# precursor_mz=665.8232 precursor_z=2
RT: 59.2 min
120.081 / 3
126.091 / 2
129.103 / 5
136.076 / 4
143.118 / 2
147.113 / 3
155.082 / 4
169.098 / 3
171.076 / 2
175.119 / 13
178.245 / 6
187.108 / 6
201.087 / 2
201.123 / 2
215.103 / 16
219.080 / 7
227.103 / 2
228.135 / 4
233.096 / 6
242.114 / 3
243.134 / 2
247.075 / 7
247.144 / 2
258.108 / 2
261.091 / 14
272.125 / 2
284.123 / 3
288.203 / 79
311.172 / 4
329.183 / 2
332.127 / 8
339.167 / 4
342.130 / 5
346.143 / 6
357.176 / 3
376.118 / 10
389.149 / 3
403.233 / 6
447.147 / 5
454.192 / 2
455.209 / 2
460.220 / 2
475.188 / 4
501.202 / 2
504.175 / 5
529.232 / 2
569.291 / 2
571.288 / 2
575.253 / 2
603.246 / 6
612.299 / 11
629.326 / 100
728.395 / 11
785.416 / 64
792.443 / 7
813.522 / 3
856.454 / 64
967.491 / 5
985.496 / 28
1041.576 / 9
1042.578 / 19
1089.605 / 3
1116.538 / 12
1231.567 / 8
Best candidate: VDMEAGVPEDLR
Confidence in the match: 90%
Chemical formula: C55H91N15O21S; Explained intensity: 80%; Cleavages seen: 10 of 11; Protein: Selenide, water dikinase (selD, Q2RI12); Species: Moorella thermoacetica; Measured neutral mass: 1329.632 Da
Fragment assignments: 629.326 y5, 288.203 y2, 856.454 y8, 785.416 y7, 985.496 y9, 215.103 b2, 261.091 int ME, 175.119 y1, 1116.538 y10, 728.395 y6, 612.299 y5-NH3, 376.118 int DME, 1231.567 y11, 332.127 int MEA, 219.080 int DM-CO, 247.075 int DM, 187.108 a2, 346.143 b3, 233.096 int ME-CO, 403.233 y3, 603.246 b6, 342.130 int PED, 967.491 y9-H2O, 228.135 int AGV, 475.188 b4, 389.149 int MEAG, 357.176 int EAGV, 227.103 int PE, 201.087 int EA, 258.108 int EAG, 575.253 a6

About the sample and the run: The sample analysed here came from Moorella thermoacetica ATCC 39073. Experimental condition: strain: ATCC 39073. Protease used: trypsin. Run on Orbitrap Fusion Lumos, fragmented with HCD.